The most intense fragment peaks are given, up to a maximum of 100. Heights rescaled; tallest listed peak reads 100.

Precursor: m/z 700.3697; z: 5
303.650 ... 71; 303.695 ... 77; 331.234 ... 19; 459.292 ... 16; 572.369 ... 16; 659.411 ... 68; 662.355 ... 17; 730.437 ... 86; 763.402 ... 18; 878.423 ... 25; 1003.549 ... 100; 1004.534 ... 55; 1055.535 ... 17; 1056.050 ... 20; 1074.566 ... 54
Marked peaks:
y3+: 331.234
y4+: 459.292
y5+: 572.369
y6+: 659.411
b6+: 662.355
y7+: 730.437
b7+: 763.402
y10+: 1003.549
y11+: 1074.566
Top hit: AEKVYATYTQEQVDKIVAAMALAGSEASLQLAK [high, 90%]
Modifications: none; Chemical formula: C154H253N39O51S; Mass error: -0.1 ppm; Intensity explained: 60%; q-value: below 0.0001; Species: Streptococcus mutans; Observed mass: 3496.812 Da

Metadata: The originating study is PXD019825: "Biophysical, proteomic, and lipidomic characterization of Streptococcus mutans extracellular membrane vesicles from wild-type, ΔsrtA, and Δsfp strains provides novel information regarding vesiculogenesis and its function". Sample from Streptococcus mutans serotype C. The sample: material: cytoplasmic membrane; medium: Terleckyj defined medium; genotype: wild type. Digestion: trypsin. Instrument = Q Exactive HF.